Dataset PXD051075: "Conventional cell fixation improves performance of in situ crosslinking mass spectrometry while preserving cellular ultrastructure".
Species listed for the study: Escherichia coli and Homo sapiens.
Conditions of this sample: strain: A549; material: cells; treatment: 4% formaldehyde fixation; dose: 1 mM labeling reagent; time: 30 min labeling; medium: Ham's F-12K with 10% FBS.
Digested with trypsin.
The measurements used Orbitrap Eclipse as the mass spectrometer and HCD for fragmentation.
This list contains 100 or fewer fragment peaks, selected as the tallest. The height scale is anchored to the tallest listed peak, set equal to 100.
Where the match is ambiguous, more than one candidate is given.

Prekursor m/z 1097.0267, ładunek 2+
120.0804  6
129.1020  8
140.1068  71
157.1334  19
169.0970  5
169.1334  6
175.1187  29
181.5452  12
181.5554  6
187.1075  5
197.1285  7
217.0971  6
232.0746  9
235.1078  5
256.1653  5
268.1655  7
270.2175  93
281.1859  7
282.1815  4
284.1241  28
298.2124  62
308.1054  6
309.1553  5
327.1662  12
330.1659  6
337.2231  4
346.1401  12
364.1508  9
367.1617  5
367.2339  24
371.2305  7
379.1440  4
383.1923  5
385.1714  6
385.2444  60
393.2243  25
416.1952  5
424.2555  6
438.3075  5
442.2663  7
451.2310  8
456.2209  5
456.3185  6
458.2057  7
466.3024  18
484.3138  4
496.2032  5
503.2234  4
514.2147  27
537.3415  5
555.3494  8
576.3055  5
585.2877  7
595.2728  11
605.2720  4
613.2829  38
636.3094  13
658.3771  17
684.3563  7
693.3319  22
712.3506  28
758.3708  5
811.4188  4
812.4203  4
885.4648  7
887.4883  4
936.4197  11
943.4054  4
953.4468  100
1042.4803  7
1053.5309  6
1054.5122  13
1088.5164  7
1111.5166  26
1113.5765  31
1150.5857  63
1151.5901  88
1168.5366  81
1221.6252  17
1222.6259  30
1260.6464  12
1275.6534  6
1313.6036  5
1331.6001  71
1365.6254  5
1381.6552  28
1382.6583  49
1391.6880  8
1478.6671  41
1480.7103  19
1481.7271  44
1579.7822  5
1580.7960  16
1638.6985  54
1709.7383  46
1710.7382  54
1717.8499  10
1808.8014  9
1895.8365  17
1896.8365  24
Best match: K(+56.03)LSVAC(+57.02)FYGGTPYGGQFER
Confidence: fairly high
Runners-up: (+56.03)-KLSVAC(+57.02)FYGGTPYGGQFER, very low
The fragments leave the site open.
Modified residues: propionylation on K1 and carbamidomethylation on C6; Formula: C100H145N25O29S; Share of listed intensity explained: 51%; Bond coverage: 13 of 18; From protein: Nucleolar RNA helicase 2 (DDX21, Q9NR30); Observed mass: 2192.039 Da; Order not shown by the fragments: K1-L2, G10-T11, P12-Y13, G15-Q16, F17-E18
Fragment ions for the leading candidate: 953.45 (y(8)); 270.22 (a(2)); 1168.54 (y(11)); 1331.60 (y(12)); 298.21 (b(2)); 385.24 (b(3)); 1638.70 (y(14)); 1710.74 (y(15) 13C); 1709.74 (y(15)); 1478.67 (y(13)); 175.12 (y(1)); 1111.52 (y(10)); 367.23 (b(3)-H2O); 1896.84 (y(17) 13C); 693.33 (y(6)); 157.13 (a(1)); 466.30 (b(4)-H2O); 1895.84 (y(17)); 636.31 (y(5)); 936.42 (y(8)-NH3); 1808.80 (y(16)); 232.07 (internal AC(+57.02)); 451.23 (y(3)); 555.35 (b(5)); 281.19 (b(2)-NH3); 1088.52 (p-NH3 2+); 371.23 (internal LSVA); 120.08 (imm. F); 308.11 (internal C(+57.02)F); 456.32 (a(4)); 169.10 (internal SV-H2O); 187.11 (internal SV); 537.34 (b(5)-H2O); 503.22 (internal PYGGQ); 379.14 (internal AC(+57.02)F); 484.31 (b(4))